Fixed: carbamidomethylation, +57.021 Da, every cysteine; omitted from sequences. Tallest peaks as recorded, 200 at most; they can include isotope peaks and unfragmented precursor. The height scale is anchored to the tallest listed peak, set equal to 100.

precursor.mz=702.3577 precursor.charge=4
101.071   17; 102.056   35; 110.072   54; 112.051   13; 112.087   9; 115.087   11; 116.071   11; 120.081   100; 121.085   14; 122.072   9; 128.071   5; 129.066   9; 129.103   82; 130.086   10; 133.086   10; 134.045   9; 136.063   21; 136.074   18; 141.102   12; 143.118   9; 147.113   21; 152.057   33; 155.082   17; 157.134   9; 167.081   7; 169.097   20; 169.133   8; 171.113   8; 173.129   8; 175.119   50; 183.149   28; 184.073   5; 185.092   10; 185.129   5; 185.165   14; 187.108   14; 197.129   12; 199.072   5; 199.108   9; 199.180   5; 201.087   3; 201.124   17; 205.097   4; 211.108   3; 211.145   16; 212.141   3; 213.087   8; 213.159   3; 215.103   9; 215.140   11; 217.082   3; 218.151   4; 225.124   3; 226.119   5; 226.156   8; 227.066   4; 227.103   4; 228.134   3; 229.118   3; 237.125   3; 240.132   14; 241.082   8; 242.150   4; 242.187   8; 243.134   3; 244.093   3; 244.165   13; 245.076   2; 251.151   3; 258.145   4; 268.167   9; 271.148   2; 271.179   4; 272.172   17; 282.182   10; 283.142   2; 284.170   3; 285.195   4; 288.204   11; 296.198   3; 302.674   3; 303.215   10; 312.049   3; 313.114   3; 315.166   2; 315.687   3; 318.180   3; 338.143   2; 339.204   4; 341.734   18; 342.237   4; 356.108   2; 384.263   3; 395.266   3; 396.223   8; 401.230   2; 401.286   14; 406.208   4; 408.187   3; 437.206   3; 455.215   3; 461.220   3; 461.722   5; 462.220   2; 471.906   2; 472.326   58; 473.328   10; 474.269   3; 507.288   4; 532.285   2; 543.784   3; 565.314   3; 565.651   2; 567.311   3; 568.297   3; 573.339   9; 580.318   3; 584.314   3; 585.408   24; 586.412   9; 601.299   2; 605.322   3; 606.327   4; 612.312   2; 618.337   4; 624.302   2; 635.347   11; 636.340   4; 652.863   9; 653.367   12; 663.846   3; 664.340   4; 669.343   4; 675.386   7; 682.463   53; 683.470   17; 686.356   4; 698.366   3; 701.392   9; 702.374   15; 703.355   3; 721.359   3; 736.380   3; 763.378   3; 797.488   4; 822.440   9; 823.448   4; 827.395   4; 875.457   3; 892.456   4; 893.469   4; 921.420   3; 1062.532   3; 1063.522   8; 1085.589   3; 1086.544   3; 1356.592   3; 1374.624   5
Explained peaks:
y_4+	472.326
imm H	110.072
y_6+	682.463
y_1+	175.119
a_1+	102.056
y_5+	585.408
y_6++	341.734
y_6+ 13C	683.470
imm Q	101.071
b_2-H2O+	240.132
y_3+	401.286
b_6+	653.367
y_2+	288.204
y_11++	635.347
int(PAL)	282.182
y_4+ 13C	473.328
int(GPL)	268.167
y_5+ 13C	586.412
imm R-NH3	112.087
int(GPLQ)	396.223
y_7+	797.488
b_2+	258.145
y_2-NH3+	271.179
b_6-NH3+	636.340
y_6++ 13C	342.237
int(PLQ)	339.204
b_5-H2O+	507.288
b_20-H3PO4++	1062.532
int(PALL)	395.266
int(EDPL)	455.215
y_3-NH3+	384.263
b_6-H2O++	318.180
b_3+	315.166
Best hit: EKGPLQPALLDAHS[Phospho]DVEEDPLALLR (confidence 90%)
Calculated mass: 2805.3950 Da; Backbone bonds with an ion: 11 of 24; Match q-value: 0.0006; From protein: ATP-dependent RNA helicase dbp-4 (dbp-4, Q7RZ35); Neutral mass: 2805.402 Da; Stretches of unproven order: E1-K2, P4-Q6, P7-S14, D15-E18

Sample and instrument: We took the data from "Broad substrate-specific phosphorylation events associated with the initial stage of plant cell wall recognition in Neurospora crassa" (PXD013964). The material is from Neurospora crassa. Experimental condition: strain: FGSC 2489; genotype: wild type; medium: Vogel's salts, pre-grown on 2% sucrose; treatment: cellobiose; dose: 0.5%; time: 2 minute; extract: IMAC phosphopeptide enrichment. Proteolytic enzyme: trypsin. Source instrument: Q Exactive.